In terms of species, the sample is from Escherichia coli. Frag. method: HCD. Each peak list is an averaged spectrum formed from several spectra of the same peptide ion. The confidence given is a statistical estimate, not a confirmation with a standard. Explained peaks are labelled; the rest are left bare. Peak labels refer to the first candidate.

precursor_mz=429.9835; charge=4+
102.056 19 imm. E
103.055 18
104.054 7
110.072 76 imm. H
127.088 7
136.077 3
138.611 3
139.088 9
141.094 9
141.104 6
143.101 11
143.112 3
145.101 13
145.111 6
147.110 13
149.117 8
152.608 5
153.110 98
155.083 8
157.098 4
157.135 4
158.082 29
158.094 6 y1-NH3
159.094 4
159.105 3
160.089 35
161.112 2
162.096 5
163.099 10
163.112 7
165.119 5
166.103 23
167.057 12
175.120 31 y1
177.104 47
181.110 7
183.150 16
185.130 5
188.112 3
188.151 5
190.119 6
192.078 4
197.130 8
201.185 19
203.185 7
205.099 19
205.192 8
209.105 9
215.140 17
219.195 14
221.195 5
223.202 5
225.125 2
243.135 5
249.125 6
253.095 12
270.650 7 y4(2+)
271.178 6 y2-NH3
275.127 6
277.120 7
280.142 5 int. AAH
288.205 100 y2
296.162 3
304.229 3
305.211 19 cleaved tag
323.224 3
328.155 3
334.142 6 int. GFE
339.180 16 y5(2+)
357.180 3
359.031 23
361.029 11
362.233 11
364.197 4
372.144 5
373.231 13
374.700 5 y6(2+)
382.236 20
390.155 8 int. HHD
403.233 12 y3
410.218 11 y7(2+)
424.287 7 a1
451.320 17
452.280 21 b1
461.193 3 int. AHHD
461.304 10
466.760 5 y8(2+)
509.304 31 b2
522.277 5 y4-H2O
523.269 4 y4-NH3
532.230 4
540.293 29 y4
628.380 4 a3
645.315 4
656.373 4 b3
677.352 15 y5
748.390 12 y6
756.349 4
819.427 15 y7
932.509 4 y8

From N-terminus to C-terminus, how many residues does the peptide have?
12 amino acid residues.

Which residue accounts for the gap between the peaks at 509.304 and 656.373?
A difference of 147.069 is observed; it matches phenylalanine (F), residue mass 147.068.

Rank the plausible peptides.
{"[+304.2054]-FGFELAAHHDLR": 0.99}